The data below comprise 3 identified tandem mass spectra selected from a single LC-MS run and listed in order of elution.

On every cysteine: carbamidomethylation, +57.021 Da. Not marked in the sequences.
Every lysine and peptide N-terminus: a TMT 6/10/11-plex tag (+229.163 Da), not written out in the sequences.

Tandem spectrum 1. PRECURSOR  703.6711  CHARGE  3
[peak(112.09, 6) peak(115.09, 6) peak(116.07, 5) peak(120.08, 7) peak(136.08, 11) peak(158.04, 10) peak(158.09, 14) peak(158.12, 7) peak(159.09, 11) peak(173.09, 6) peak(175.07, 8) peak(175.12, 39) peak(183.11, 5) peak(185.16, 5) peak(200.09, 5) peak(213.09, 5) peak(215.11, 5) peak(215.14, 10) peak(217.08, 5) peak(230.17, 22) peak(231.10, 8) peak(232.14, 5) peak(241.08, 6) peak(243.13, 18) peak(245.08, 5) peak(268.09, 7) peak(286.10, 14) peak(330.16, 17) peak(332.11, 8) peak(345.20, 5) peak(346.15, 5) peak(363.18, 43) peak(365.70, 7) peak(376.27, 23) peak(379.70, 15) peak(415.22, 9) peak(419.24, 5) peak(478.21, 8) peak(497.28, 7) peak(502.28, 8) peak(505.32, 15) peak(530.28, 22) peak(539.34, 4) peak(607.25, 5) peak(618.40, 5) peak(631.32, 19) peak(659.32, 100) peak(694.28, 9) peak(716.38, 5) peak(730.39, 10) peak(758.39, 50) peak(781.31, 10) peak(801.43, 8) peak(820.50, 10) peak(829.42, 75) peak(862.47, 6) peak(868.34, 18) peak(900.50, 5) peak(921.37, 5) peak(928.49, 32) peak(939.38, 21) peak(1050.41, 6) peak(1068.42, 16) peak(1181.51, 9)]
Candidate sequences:
- N[Deamidated]GQEVAVLEASSSEDMGR 99%
PTMs: deamidation on N1
Theoretical neutral mass: 2107.9895 Da
Matched intensity: 73%
Species: Homo sapiens
Observed mass: 2107.991 Da
Peak assignments:
  112.09 immonium R-NH3
  158.09 y1-NH3
  175.07 int. SS
  175.12 y1
  215.11 y2-NH3
  215.14 int. LE-CO
  217.08 int. SE
  230.17 tag ion
  231.10 y4-NH3²⁺
  232.14 y2
  243.13 int. LE
  245.08 int. ED
  332.11 int. SED
  345.20 b1
  346.15 y3-NH3
  363.18 y3
  478.21 y4
  502.28 a3
  530.28 b3
  607.25 y5
  631.32 a4
  659.32 b4
  694.28 y6
  730.39 a5
  758.39 b5
  781.31 y7
  801.43 a6
  829.42 b6
  868.34 y8
  900.50 a7
  921.37 y9-H2O
  928.49 b7
  939.38 y9
  1050.41 y10-H2O
  1068.42 y10
  1181.51 y11

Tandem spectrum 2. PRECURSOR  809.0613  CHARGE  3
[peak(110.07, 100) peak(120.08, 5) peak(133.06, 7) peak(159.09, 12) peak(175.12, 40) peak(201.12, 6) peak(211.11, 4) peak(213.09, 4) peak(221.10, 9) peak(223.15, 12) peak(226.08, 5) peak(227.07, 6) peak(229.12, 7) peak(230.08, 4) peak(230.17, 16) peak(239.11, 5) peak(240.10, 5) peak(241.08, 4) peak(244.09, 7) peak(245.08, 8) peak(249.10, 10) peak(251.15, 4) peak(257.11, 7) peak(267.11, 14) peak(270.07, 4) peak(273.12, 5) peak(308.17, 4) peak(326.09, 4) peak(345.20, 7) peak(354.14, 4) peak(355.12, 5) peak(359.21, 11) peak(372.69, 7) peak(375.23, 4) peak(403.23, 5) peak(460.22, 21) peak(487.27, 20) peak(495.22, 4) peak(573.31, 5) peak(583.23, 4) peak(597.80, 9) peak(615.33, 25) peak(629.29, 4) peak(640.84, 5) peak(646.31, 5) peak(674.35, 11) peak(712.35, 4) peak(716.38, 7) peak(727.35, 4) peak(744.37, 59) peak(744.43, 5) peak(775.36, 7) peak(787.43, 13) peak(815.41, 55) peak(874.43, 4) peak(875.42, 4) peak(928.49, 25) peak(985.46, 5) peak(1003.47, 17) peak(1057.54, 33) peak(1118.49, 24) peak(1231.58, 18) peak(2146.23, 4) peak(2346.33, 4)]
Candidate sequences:
- EQQEAIEHIDEVQ[Deamidated]NEIDR 95%
PTMs: deamidation on Q13
Theoretical neutral mass: 2424.1608 Da
Matched intensity: 76%
Observed mass: 2424.162 Da
Peak assignments:
  110.07 immonium H
  175.12 y1
  201.12 int. ID-CO
  223.15 int. HI-CO
  227.07 int. DE-H2O
  229.12 int. ID
  230.17 tag ion
  239.11 int. EH-CO
  244.09 int. Q[Deamidated]N
  245.08 int. DE
  249.10 int. EH-H2O
  251.15 int. HI
  267.11 int. EH
  273.12 y2-NH3
  359.21 b1
  403.23 y3
  487.27 b2
  495.22 int. EHID
  597.80 b8²⁺
  615.33 b3
  629.29 y5-NH3
  646.31 y5
  716.38 a4
  727.35 b4-NH3
  744.37 b4
  775.36 y6
  815.41 b5
  874.43 y7
  928.49 b6
  985.46 y8-H2O
  1003.47 y8
  1057.54 b7
  1118.49 y9
  1231.58 y10

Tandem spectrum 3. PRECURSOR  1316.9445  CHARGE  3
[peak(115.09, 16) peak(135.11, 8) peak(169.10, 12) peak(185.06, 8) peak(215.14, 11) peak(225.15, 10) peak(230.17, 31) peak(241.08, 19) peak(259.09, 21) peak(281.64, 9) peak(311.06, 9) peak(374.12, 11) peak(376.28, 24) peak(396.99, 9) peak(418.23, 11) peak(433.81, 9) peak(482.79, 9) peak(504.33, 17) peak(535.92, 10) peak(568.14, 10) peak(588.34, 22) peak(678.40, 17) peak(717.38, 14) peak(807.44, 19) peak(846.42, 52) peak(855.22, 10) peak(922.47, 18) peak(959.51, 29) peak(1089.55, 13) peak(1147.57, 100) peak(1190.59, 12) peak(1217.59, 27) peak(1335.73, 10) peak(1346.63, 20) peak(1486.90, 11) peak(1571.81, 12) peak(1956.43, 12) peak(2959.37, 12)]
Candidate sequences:
- GMVAEEIEEEPAAGDDEELEEEAVPQDESSQK via the M+1 peak 90%
PTMs: only the fixed ones
Theoretical neutral mass: 3946.8043 Da
Matched intensity: 69%
Species: Homo sapiens
Observed mass: 3947.812 Da (M+1 peak)
Peak assignments:
  169.10 int. PA
  230.17 tag ion
  241.08 int. EE-H2O
  259.09 int. EE
  374.12 int. DEE
  376.28 y1
  418.23 b2
  504.33 y2
  588.34 b4
  678.40 y4
  717.38 b5
  807.44 y5
  846.42 b6
  922.47 y6
  959.51 b7
  1147.57 y8
  1217.59 b9
  1346.63 b10

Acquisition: In terms of species, the sample is from Homo sapiens. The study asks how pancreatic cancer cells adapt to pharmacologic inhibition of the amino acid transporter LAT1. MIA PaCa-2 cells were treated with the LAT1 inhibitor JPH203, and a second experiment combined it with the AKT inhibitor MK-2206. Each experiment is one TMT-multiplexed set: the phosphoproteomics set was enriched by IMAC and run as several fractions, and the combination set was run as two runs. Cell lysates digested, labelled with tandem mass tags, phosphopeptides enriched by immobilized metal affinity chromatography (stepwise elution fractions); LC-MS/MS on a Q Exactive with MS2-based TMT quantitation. Experimental condition: strain: MIA PaCa-2; material: cells. Peptides were produced with trypsin as the protease. The peptides were measured on Q Exactive.